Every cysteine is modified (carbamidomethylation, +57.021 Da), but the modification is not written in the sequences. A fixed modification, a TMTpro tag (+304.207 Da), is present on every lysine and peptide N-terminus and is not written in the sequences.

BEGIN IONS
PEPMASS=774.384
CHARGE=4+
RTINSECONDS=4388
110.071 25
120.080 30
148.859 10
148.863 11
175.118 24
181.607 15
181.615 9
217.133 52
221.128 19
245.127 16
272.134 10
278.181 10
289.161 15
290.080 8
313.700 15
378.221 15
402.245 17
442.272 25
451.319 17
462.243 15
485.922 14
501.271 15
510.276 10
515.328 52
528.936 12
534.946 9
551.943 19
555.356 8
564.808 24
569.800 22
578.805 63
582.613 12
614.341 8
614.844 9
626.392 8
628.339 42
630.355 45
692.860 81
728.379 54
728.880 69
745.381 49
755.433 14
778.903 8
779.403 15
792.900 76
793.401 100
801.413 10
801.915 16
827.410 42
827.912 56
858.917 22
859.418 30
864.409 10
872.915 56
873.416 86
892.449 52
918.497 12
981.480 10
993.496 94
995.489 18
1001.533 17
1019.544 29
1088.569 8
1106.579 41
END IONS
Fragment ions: 793.401 (b11(2+) 13C), 993.496 (y8), 873.416 (b12(2+) 13C), 692.860 (b9(2+)), 792.900 (b11(2+)), 728.880 (b10(2+) 13C), 578.805 (b7(2+)), 872.915 (b12(2+)), 728.379 (b10(2+)), 515.328 (y4), 892.449 (y7), 217.133 (int(PF-CO)), 745.381 (y6), 630.355 (y5), 628.339 (b8(2+)), 1106.579 (y9), 120.080 (imm F), 1019.544 (b6), 110.071 (imm H), 442.272 (b1), 175.118 (y1), 569.800 (b7-H2O(2+)), 402.245 (y3), 1001.533 (b6-H2O), 245.127 (int(PF)), 462.243 (b9(3+)), 378.221 (b4(2+)), 289.161 (y2), 501.271 (b6-H2O(2+)), 313.700 (b3(2+)), 755.433 (b4), 485.922 (b10(3+)), 528.936 (b11(3+)), 918.497 (b5), 510.276 (b6(2+)), 278.181 (b2(2+)), 272.134 (y2-NH3), 290.080 (int(EC)), 626.392 (b3), 555.356 (b2), 1088.569 (y9-H2O)
Top hit: HLAEYTHVEAECPFLTFDDLLNR, probability 99%
PTMs: only the fixed ones | Formula: C133[13C]7H209N33[15N]2O42S | Theoretical neutral mass: 3093.5191 Da | Share of listed intensity explained: 78% | Bonds covered: 21 of 22 | Taxon: Homo sapiens | Residues whose order the peaks leave open: P13-F14

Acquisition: The sample originates from Homo sapiens. Sample details: material: Merkel cell carcinoma cells. Proteins were proteolysed with trypsin. Instrument: Orbitrap Eclipse (fragmentation by HCD).